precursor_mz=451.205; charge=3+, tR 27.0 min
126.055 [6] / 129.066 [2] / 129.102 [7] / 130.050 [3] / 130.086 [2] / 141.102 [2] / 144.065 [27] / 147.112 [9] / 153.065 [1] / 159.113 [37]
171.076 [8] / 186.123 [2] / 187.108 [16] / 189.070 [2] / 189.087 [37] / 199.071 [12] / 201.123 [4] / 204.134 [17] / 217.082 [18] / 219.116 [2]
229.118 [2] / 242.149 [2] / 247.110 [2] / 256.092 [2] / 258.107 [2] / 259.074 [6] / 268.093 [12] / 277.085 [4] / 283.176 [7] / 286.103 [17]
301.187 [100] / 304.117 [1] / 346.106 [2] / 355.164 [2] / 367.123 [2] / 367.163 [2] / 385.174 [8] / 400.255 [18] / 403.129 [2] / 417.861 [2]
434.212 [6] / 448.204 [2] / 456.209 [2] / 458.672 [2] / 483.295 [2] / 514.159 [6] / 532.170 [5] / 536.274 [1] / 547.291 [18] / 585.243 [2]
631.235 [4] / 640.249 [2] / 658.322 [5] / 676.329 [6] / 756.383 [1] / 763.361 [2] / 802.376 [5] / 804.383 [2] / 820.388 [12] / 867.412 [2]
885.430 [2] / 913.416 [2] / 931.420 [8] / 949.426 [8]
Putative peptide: DTSVEGSEM(+15.99)VPGK
Est. probability: 0.99
Lower-ranked matches: none
Share of listed intensity explained: 70%; Bonds covered: 11 of 12; Protein: Regulator of chromosome condensation (RCC1, P18754); Species: Homo sapiens; Measured neutral mass: 1350.593 Da; Order not shown by the fragments: D1-T2
Annotated peaks:
129.102: y1-H2O
130.086: y1-NH3
147.112: y1
186.123: y2-H2O
187.108: y2-NH3
189.087: a2
199.071: b2-H2O
201.123: internal VE-CO
204.134: y2
217.082: b2
219.116: internal M(+15.99)V-CO
229.118: internal VE
247.110: internal M(+15.99)V
259.074: internal EM(+15.99)-H2O
277.085: internal EM(+15.99)
283.176: y3-H2O
286.103: b3-H2O
301.187: y3
304.117: b3
385.174: b4-H2O
400.255: y4
483.295: y5-CH4SO
547.291: y5
658.322: y6-H2O
676.329: y6
756.383: y8-CH4SO
763.361: y7
802.376: y8-H2O
820.388: y8
885.430: y9-CH4SO
931.420: y9-H2O
949.426: y9

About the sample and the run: The sample was obtained from Homo sapiens. The protease here was trypsin. Peptide fragmentation: HCD.